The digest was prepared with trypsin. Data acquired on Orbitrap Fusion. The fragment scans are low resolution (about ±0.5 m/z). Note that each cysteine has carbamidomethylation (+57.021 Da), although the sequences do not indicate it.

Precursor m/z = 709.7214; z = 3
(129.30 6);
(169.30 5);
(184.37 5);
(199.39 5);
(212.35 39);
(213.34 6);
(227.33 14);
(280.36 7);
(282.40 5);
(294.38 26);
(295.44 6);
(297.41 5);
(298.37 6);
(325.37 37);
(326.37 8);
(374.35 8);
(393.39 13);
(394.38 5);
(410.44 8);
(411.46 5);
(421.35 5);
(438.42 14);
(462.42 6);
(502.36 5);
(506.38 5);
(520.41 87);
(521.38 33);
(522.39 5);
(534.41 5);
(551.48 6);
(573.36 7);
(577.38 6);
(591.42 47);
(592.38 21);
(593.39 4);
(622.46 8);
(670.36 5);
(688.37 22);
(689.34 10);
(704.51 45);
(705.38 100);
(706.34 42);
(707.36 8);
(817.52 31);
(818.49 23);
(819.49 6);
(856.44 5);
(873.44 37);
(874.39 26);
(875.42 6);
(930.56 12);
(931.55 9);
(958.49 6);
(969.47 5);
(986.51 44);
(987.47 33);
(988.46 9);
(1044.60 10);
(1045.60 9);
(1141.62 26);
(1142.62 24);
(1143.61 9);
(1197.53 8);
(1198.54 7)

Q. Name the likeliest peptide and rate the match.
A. KAFDENPALPNLLLAPEFK
Certainty: 0.99
Runners-up: -

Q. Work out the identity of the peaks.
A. y2 = 294.38 | y3(2+) = 212.35 | y4 = 520.41 | y6 = 704.51 | y7 = 817.52 | y8 = 930.56 | y9 = 1044.60 | y10 = 1141.62 | b4 = 462.42 | b6 = 705.38 | b8 = 873.44 | b9 = 986.51 | b11 = 1197.53 | y4-H2O = 502.36 | b6-NH3 = 688.37 | b8-NH3 = 856.44 | b9-NH3 = 969.47 | y5 or b5 = 591.42 | y4 M+1 = 521.38 | b6-NH3 M+1 = 689.34 | b6 M+1 = 706.34 | b8 M+1 = 874.39 | y8 M+1 = 931.55 | b9 M+1 = 987.47 | b11 M+1 = 1198.54

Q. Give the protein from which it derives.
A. 6-phosphogluconate dehydrogenase, decarboxylating (Tery_1834, Q114I4), residues 378 to 396.